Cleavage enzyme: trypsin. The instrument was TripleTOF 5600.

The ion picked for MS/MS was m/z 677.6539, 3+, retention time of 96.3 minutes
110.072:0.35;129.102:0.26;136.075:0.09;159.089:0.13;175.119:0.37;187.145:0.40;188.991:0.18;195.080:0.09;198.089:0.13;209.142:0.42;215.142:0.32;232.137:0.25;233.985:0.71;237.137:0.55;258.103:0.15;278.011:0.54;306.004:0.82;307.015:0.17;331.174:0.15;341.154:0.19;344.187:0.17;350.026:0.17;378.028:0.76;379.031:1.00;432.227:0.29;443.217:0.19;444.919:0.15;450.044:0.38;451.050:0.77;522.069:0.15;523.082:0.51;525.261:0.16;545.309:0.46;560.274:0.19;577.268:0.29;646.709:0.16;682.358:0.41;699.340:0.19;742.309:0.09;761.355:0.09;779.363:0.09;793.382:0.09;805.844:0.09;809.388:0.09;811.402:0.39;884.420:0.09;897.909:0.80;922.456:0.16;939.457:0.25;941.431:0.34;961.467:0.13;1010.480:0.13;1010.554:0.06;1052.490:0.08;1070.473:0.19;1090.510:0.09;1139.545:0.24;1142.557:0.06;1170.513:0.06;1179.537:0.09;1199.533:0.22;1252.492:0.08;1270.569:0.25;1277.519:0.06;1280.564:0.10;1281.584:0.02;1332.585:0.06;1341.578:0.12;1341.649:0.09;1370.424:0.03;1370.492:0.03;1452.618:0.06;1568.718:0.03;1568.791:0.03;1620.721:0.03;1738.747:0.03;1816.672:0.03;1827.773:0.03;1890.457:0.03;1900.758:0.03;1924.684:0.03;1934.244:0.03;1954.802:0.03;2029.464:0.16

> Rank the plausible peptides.
HVPENIAAEEGGQQQMHR
Estimated confidence: 99%

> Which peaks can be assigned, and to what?
y1 at 175.119, y3 at 443.217, y5 at 699.340, y7 at 884.420, y8 at 941.431, y9 at 1070.473, y10 at 1199.533, y11 at 1270.569, y12 at 1341.578, y14 at 1568.718, y16++ at 897.909, b2 at 237.137, b5 at 577.268, b9 at 961.467, b10 at 1090.510, a2 at 209.142, PENIA internal at 525.261, imm. H at 110.072
Looks chimeric with: TLEAQEHLAEGR (2+), giving y2 at 232.137, y6 at 682.358, y7 at 811.402, b8 at 922.456, y8 at 939.457, y10 at 1139.545